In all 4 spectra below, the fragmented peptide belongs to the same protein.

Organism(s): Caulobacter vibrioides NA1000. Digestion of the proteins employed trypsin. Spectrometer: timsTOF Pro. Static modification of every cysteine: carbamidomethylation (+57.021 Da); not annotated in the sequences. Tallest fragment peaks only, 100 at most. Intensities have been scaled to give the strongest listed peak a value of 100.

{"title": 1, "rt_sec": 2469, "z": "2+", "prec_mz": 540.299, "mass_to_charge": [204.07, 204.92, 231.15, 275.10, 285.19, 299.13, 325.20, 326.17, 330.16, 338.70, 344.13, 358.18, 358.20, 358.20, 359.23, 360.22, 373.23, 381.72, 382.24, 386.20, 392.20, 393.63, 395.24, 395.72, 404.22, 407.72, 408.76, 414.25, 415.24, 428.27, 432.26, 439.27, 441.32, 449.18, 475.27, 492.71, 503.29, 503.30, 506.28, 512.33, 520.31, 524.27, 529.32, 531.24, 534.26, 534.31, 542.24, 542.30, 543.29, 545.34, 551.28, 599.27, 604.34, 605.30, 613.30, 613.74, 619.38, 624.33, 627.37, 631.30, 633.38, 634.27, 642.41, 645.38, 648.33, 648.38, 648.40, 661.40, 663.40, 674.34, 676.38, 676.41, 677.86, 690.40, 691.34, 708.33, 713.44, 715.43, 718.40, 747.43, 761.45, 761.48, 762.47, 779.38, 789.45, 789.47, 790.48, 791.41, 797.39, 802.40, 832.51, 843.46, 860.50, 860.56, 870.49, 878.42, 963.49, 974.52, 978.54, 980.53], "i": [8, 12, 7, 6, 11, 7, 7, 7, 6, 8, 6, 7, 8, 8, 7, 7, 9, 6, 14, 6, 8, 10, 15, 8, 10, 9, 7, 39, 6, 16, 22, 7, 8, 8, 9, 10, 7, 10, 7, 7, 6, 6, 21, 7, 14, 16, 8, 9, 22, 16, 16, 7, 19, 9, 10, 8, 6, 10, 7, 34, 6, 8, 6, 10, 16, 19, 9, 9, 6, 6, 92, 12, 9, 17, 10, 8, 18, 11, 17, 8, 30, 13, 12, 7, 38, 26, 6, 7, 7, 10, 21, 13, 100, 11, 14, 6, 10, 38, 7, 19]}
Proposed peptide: VGKFPFLANS - firm, 99%
Marked peaks:
  860.50 b(8)+
  676.38 b(6)+
  414.25 b(4)-H2O+
  631.30 y(6)-NH3+
  789.47 b(7)+
  432.26 b(4)+
  832.51 a(8)+
  529.32 b(5)+
  980.53 y(9)+
  648.33 y(6)+
  551.28 y(5)+
  395.24 b(7)++
  534.26 y(5)-NH3+
  761.48 a(7)+
  285.19 b(3)+
  404.22 y(4)+
  963.49 y(9)-NH3+
  373.23 int KFP
  392.20 int FPF
  338.70 b(6)++
  386.20 y(4)-H2O+
  415.24 b(4)-NH3+

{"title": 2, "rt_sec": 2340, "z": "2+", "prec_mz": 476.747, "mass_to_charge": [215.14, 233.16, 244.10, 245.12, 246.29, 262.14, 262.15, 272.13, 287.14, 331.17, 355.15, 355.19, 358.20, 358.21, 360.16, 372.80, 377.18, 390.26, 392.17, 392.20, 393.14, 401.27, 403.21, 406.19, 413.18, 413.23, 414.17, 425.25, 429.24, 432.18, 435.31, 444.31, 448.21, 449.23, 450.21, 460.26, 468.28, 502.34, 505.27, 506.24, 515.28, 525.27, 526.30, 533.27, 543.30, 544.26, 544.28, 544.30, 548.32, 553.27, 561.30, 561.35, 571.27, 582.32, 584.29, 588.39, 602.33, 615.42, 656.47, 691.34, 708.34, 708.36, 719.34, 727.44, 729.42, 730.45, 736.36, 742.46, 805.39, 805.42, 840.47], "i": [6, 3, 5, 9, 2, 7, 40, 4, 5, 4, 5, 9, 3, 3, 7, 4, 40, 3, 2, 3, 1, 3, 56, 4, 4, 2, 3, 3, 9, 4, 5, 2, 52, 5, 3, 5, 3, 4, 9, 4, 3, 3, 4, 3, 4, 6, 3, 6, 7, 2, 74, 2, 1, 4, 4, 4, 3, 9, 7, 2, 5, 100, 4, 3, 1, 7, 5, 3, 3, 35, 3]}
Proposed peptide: FPFLAN[+0.9840]SR - firm, 99%
Marked peaks:
  708.36 y(6)+
  561.30 y(5)+
  403.21 y(7)++
  448.21 y(4)+
  262.15 y(2)+
  377.18 y(3)+
  805.42 y(7)+
  505.27 b(4)+
  245.12 b(2)+
  544.26 y(5)-NH3+
  543.30 y(5)-H2O+
  358.21 int PFL
  392.20 b(3)+
  691.34 b(6)+

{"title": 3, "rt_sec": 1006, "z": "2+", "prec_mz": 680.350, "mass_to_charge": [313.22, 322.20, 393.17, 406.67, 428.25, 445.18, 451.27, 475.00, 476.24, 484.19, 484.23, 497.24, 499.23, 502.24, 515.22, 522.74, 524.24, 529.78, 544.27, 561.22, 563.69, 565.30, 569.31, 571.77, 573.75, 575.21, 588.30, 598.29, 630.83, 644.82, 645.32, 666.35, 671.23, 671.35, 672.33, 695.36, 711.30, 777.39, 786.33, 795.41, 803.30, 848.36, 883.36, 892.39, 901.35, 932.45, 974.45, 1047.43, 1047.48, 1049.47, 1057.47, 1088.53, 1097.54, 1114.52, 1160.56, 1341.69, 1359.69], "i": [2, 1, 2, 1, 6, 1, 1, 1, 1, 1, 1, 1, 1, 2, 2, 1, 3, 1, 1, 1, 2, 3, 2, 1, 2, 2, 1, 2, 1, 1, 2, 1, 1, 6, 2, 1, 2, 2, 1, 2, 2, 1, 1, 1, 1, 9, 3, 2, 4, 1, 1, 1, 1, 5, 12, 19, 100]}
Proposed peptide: AKIN[+0.9840]HETDGFVK - firm, 99%
Marked peaks:
  1359.69 precursor+
  1160.56 y(10)+
  932.45 y(8)+
  428.25 b(4)+
  671.35 precursor-H2O++
  1114.52 b(10)+
  1047.48 y(9)+
  565.30 b(5)+
  524.24 y(9)++
  313.22 b(3)+
  777.39 b(7)-H2O+
  645.32 y(11)++ isotope
  795.41 b(7)+
  598.29 b(11)-H2O++
  644.82 y(11)++
  571.77 y(10)-H2O++
  484.23 b(9)++
  666.35 y(6)+

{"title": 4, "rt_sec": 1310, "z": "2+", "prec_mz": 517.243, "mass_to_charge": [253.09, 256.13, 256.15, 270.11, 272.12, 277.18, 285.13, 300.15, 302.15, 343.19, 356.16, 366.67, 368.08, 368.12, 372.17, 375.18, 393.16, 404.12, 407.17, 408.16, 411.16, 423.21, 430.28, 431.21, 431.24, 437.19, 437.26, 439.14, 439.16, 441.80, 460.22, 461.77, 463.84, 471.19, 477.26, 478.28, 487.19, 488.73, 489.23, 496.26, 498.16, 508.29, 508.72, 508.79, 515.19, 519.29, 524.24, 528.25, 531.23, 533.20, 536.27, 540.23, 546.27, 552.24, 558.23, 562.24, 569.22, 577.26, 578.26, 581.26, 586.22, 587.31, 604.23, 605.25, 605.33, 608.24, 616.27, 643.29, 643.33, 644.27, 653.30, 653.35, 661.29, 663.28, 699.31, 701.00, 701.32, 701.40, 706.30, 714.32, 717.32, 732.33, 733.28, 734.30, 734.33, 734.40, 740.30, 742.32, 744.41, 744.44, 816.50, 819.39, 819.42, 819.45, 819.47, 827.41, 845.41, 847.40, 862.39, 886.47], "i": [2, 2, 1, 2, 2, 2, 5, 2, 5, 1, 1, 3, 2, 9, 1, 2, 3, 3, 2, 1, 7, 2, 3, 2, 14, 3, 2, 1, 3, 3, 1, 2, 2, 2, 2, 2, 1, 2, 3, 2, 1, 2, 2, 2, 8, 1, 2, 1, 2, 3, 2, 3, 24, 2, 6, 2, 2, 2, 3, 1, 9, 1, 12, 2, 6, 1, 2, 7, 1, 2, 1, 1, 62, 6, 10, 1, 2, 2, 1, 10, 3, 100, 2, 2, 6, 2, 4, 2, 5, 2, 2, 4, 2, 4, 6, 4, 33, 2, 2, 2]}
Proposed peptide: GMIAN[+0.9840]DHFK - firm, 99%
Marked peaks:
  732.33 y(6)+
  661.29 y(5)+
  845.41 y(7)+
  546.27 y(4)+
  431.24 y(3)+
  714.32 y(6)-H2O+
  368.12 int N[+0.9840]DH
  586.22 b(6)-NH3+
  515.19 int N[+0.9840]DHF
  643.29 y(5)-H2O+
  302.15 b(3)+
  740.30 b(7)+
  827.41 y(7)-H2O+
  366.67 y(6)++
  439.16 int AN[+0.9840]DH
  488.73 y(8)++
  423.21 y(7)++
  253.09 int DH
  508.72 precursor-NH3++
  300.15 int IAN[+0.9840]
  644.27 y(5)-NH3+
  471.19 b(5)-NH3+
  528.25 y(4)-H2O+

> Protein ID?
Dihydrolipoyl dehydrogenase (CCNA_00346, A0A0H3C3C8).

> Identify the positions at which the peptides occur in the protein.
GMIANDHFK (294-302), VGKFPFLANS (376-385), FPFLANSR (379-386), AKINHETDGFVK (387-398).

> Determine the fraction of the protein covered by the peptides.
The covered part amounts to 32 of 466 residues (7%).